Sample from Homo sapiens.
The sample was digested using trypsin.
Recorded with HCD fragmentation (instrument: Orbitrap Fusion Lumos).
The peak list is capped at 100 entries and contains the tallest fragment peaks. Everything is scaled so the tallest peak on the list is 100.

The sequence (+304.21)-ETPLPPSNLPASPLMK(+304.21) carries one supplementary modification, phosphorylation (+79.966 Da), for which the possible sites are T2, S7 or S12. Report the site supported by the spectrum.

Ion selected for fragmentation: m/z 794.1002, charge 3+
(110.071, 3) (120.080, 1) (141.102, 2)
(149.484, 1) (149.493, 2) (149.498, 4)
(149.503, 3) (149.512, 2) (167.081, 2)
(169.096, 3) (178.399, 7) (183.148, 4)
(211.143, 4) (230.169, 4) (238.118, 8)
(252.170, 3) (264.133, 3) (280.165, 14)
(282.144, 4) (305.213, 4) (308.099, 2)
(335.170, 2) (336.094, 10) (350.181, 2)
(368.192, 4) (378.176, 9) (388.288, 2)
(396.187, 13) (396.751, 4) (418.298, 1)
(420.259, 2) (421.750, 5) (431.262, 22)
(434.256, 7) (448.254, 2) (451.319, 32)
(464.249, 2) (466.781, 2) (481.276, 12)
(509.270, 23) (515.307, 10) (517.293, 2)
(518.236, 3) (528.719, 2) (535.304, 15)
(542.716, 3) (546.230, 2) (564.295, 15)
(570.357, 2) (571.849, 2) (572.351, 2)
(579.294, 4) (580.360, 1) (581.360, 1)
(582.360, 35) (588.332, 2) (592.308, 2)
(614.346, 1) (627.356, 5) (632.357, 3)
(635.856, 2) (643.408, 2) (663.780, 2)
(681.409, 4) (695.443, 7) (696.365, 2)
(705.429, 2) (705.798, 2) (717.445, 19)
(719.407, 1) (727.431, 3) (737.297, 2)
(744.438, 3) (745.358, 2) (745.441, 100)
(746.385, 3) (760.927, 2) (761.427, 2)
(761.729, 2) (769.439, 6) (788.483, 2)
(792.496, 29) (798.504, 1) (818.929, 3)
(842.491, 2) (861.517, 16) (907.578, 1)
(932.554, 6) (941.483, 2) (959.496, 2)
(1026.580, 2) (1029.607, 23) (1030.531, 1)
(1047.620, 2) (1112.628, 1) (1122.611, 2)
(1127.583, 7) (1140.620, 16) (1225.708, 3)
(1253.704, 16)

(+304.21)-ETPLPPSNLPAS(+79.97)PLMK(+304.21), with S12 as the site. The assignment to S12 agrees with y7^2 at 564.295, b8 at 1140.620 and b9 at 1253.704, while the assignment to S7 does not. b4 at 745.441, b8 at 1140.620 and b9 at 1253.704 can be explained by S12 but not by T2.

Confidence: near certain, 99%
Peak assignments: {"745.441": "b4", "582.360": "y2", "451.319": "y1", "792.496": "y4", "1029.607": "y7-H3PO4", "509.270": "int. PPSNL", "431.262": "y5-H3PO4^2", "717.445": "a4", "861.517": "y5-H3PO4", "1253.704": "b9", "1140.620": "b8", "564.295": "y7^2", "535.304": "b2", "396.187": "int. PPSN", "515.307": "y7-H3PO4^2", "336.094": "int. PAS(+79.97)", "434.256": "b1", "695.443": "y3", "1127.583": "y7", "932.554": "y6-H3PO4", "769.439": "y12-H3PO4^2", "305.213": "intact tag", "211.143": "int. PL", "396.751": "y4^2", "183.148": "int. PL-CO", "282.144": "int. PPS", "169.096": "int. PA", "1225.708": "a9", "727.431": "b4-H2O", "264.133": "int. PPS-H2O", "632.357": "b3", "842.491": "b5", "466.781": "y6-H3PO4^2", "546.230": "int. PAS(+79.97)PL", "1026.580": "b7", "517.293": "b2-H2O", "141.102": "int. PA-CO", "572.351": "y8-H3PO4^2 iso1", "959.496": "y5", "1122.611": "b8-H2O", "571.849": "y8-H3PO4^2", "941.483": "y5-H2O", "1030.531": "y6", "1112.628": "a8", "614.346": "b3-H2O"}